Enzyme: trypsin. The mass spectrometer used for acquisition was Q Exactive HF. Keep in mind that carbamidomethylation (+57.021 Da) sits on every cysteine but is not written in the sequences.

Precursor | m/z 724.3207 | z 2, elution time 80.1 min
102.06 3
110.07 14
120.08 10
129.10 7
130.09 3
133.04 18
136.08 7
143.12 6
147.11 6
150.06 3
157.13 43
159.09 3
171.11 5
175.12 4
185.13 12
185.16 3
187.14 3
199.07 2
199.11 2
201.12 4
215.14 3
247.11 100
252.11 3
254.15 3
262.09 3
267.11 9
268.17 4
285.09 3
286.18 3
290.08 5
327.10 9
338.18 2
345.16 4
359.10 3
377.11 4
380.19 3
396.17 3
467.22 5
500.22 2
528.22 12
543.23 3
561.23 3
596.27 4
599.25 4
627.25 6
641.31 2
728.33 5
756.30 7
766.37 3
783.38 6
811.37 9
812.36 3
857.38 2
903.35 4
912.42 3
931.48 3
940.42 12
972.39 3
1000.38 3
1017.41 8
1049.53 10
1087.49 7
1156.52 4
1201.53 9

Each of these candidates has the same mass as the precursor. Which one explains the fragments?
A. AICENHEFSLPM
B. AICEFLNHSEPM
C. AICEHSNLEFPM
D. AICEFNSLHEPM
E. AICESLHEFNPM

AICESLHEFNPM (E). Ion matches (b and y): 5 for A, 5 for B, 5 for C, 5 for D and 9 for E.

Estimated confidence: high
Marked peaks: immonium E at 102.06 | immonium H at 110.07 | immonium F at 120.08 | immonium C(cam) at 133.04 | y1 at 150.06 | a2 at 157.13 | b2 at 185.13 | int. SL at 201.12 | y2 at 247.11 | int. CE-CO at 262.09 | int. HE at 267.11 | int. CE at 290.08 | int. SLH at 338.18 | b3 at 345.16 | int. CES-H2O at 359.10 | int. CES at 377.11 | int. LHE at 380.19 | int. ESLH at 467.22 | int. HEFN at 528.22 | b5-H2O at 543.23 | b5 at 561.23 | a7 at 783.38 | b7 at 811.37 | a8 at 912.42 | b8 at 940.42 | b9 at 1087.49 | b10 at 1201.53